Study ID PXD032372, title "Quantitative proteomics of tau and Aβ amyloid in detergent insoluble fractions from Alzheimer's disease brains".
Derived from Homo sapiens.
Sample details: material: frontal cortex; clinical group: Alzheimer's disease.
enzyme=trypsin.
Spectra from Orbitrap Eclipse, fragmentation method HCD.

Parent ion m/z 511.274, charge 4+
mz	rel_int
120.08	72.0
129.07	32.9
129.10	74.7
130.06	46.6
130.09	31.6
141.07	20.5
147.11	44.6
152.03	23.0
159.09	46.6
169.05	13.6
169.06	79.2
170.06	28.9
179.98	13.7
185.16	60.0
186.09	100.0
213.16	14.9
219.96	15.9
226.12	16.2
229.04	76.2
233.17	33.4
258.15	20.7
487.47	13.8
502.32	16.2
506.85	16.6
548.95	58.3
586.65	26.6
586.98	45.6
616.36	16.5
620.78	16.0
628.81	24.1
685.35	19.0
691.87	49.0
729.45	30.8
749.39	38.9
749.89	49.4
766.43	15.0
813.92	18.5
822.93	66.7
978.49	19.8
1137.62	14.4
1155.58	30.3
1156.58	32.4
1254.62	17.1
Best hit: GQVLFDKVC[Carbamidomethyl]EHLNLLEK (confident)
PTMs: carbamidomethylation on C9
Elemental formula: C91H148N24O27S
Backbone bonds with an ion: 10 of 16
Residues whose order the peaks leave open: G1-Q2, K7-V8, C9-H11, L14-E16
Labelled peaks:
y1	147.11
y4	502.32
y5	616.36
y6	729.45
y9	1155.58
y11^2+	691.87
y12^2+	749.39
y13^2+	822.93
y13^3+	548.95
y14^3+	586.65
b2	186.09
y1-18	129.10
y1-17	130.09
y2-18	258.15
y13-18^2+	813.92
b2-17	169.06
internal VL-28	185.16
internal VL	213.16
F immonium	120.08
y14^3+ 13C	586.98
y12^2+ 13C	749.89
y9 13C	1156.58